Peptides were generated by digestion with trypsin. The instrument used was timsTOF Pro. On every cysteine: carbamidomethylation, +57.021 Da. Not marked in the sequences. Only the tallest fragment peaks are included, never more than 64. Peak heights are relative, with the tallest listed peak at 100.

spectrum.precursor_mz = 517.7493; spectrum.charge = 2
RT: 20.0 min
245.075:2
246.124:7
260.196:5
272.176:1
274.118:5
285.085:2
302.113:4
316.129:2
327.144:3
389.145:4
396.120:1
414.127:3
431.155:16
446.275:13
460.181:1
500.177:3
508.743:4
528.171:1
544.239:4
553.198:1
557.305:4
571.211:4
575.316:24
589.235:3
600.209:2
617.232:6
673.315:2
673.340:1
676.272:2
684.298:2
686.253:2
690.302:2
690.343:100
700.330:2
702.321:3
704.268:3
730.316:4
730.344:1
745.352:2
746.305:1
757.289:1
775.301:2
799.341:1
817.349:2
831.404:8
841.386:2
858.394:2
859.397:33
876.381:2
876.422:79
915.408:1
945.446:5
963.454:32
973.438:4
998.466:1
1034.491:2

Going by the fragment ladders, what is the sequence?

Precursor: m/z 517.7493; charge: 2+; neutral mass: 1033.484 Da.

y series, C-terminal end first, starting from the mass of water plus a proton (19.018):
y2 260.196: +241.178 = a gap that could be K + L/I
y3 446.275: +186.079 = W
y4 575.316: +129.041 = E
y5 690.343: +115.027 = D
y6 876.422: +186.079 = W
y7 963.454: +87.032 = S
Final y -> MH+: 71.04 = A

For the b series, read from the N-terminus and start from a proton (1.007):
b? 460.181: +459.174 = a gap of unknown composition
b? 775.301: +315.120 = a gap that could be E + W
(MH+ - H2O) less the final b ion: 241.18 = a gap that could be K + L/I

Together the steps give ASWDEW[241.178], with each open stretch written as its mass.

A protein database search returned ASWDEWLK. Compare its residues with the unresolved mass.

LK weighs 241.179, for the gap of 241.178.
The peptide's calculated mass is 1033.487 Da.

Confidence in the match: 99%
Fragment matches: 690.343: y5 | 876.422: y6 | 859.397: y6-NH3 | 963.454: y7 | 575.316: y4 | 431.155: int WDE | 446.275: y3 | 246.124: int SW-CO | 617.232: int WDEW | 945.446: y7-H2O | 274.118: int SW | 260.196: y2 | 389.145: int SWD | 508.743: prec-H2O²⁺ | 302.113: int WD | 571.211: b5-H2O | 544.239: int DEWL | 557.305: y4-H2O | 327.144: b3-H2O | 1034.491: prec | 316.129: int EW | 775.301: b6 | 673.315: y5-NH3 | 245.075: int DE | 460.181: b4 | 757.289: b6-H2O